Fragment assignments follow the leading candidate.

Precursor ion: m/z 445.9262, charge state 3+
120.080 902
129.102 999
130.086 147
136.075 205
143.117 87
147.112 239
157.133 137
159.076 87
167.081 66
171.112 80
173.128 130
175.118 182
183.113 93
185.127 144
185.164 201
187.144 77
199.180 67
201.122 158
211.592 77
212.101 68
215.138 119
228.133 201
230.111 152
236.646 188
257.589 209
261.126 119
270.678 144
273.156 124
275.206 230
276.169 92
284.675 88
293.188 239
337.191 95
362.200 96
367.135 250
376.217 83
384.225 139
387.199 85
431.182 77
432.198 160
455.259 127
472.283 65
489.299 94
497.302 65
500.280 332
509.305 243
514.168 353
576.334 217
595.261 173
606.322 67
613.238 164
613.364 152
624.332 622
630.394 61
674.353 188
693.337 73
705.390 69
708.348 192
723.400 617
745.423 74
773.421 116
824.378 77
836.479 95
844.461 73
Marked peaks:
y1 147.112
y2 275.206
y4 509.305
y5 624.332
y6 723.400
y6²⁺ 362.200
y7 836.479
b2 273.156
b3 387.199
b4 500.280
b5 613.364
y1-H2O 129.102
y1-NH3 130.086
y5-H2O 606.322
y6-H2O 705.390
a4 472.283
imm(F) 120.080
Shortlist:
#1 (+57.02)-SKNLLVDSFKK 40%
#2 SK(+57.02)NLLVDSFKK 30%
Neutral mass: 1334.757 Da

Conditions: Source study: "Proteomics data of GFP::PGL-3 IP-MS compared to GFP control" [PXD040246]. The specimen is from Caenorhabditis elegans. Sample conditions: material: embryos; treatment: heat stress (26 °C); extract: GFP-Trap immunoprecipitation. The protein sample was treated with trypsin for digestion. Tandem mass spectra were obtained on Orbitrap Exploris 480 by means of HCD fragmentation.